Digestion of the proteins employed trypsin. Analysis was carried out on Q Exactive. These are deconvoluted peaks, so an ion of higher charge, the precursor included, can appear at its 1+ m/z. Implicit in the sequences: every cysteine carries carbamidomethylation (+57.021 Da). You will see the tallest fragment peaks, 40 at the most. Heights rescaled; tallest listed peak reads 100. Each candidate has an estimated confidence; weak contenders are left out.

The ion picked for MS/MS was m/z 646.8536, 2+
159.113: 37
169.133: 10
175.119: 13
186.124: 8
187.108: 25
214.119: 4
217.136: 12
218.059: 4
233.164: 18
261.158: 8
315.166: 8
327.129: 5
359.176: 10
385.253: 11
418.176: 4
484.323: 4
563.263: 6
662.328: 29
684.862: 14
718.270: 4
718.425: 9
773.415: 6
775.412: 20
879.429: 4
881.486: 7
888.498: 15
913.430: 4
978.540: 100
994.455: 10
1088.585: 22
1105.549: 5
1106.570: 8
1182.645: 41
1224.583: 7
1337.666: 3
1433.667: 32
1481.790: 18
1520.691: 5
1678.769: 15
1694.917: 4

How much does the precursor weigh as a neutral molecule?
1291.693 Da [(m/z − 1.00728) × 2].

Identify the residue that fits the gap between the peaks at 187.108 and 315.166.
The step is 128.058; glutamine (Q) has residue mass 128.059 and matches it.

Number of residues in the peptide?
Peptide length = 11 residues.

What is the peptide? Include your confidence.
SVQPYAYVPLR (firm, 99%)

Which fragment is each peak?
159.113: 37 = a2
169.133: 10 = ?
175.119: 13 = y1
186.124: 8 = ?
187.108: 25 = b2
214.119: 4 = ?
217.136: 12 = ?
218.059: 4 = ?
233.164: 18 = ?
261.158: 8 = ?
315.166: 8 = b3
327.129: 5 = ?
359.176: 10 = ?
385.253: 11 = y3
418.176: 4 = ?
484.323: 4 = y4
563.263: 6 = ?
662.328: 29 = ?
684.862: 14 = ?
718.270: 4 = ?
718.425: 9 = y6
773.415: 6 = ?
775.412: 20 = ?
879.429: 4 = ?
881.486: 7 = y7
888.498: 15 = ?
913.430: 4 = ?
978.540: 100 = y8
994.455: 10 = ?
1088.585: 22 = ?
1105.549: 5 = ?
1106.570: 8 = ?
1182.645: 41 = ?
1224.583: 7 = ?
1337.666: 3 = ?
1433.667: 32 = ?
1481.790: 18 = ?
1520.691: 5 = ?
1678.769: 15 = ?
1694.917: 4 = ?

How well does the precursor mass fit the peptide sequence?
theoretical_mz=646.8535; error=+0.1 ppm.